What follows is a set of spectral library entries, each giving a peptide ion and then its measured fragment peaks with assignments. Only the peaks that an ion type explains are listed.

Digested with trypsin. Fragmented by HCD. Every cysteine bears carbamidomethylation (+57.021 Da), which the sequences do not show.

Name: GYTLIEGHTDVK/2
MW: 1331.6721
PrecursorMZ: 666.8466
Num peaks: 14
147.113 46 y1
193.098 85 a2
221.093 53 b2
246.183 43 y2
304.131 58 b3-H2O
322.142 73 b3
417.209 19 b4-H2O
435.223 17 b4
656.338 57 y6
659.349 23 b6-H2O
767.377 24 y7-H2O
785.377 80 y7
898.467 100 y8
1011.543 43 y9
Probability correct: 99%